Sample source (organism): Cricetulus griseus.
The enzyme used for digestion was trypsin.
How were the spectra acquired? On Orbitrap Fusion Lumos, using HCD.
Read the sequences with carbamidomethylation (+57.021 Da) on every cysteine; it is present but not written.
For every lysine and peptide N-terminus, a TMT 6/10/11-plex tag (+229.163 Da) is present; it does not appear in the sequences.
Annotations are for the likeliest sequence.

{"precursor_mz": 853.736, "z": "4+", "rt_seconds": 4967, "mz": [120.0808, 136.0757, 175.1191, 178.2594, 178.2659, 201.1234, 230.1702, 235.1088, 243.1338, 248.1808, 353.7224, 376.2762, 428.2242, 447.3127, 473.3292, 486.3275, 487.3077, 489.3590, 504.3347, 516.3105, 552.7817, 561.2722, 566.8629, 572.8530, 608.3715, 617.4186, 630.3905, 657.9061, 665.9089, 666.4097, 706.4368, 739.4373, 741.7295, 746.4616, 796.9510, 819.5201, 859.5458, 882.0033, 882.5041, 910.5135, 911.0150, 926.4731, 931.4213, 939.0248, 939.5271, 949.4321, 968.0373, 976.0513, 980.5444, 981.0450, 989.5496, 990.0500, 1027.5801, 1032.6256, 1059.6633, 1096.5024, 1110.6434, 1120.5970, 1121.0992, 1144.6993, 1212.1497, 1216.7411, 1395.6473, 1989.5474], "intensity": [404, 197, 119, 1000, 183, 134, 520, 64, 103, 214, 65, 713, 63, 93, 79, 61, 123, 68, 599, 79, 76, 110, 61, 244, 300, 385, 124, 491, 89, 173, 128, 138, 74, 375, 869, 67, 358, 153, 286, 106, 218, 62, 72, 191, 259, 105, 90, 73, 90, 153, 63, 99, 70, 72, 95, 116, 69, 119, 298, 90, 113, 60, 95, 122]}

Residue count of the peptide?
It contains 25 residues.

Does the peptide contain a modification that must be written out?
No modifications to list.

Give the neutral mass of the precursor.
3410.915 Da, from (m/z − 1.00728) × 4.

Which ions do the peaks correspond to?
376.2762 is y(1); 504.3347 is y(2); 617.4186 is y(3); 746.4616 is y(4); 859.5458 is y(5); 1059.6633 is y(7); 968.0373 is y(16)++; 561.2722 is b(3); 516.3105 is b(5)++; 1144.6993 is b(6); 572.8530 is b(6)++; 608.3715 is b(7)++; 657.9061 is b(8)++; 739.4373 is b(9)++; 796.9510 is b(10)++; 882.0033 is b(12)++; 910.5135 is b(13)++; 939.0248 is b(14)++; 989.5496 is b(15)++; 1120.5970 is b(17)++; 486.3275 is y(2)-H2O; 487.3077 is y(2)-NH3; 980.5444 is b(15)-H2O++; 981.0450 is b(15)-NH3++; 1212.1497 is b(19)-NH3++; 201.1234 is int(IS); 243.1338 is int(LE); 120.0808 is imm F; 136.0757 is imm Y; 230.1702 is tag ion; 882.5041 is b(12)++ iso1; 911.0150 is b(13)++ iso1; 939.5271 is b(14)++ iso1; 990.0500 is b(15)++ iso1; 1121.0992 is b(17)++ iso1

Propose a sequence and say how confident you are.
SEDKIIAVYDLGGGTFDISILEIQK
Confidence: 0.99

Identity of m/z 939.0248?
m/z: 939.0248 | Ion: b(14)++ | Description: the first 14 residues (SEDKIIAVYDLGGG), charge 2+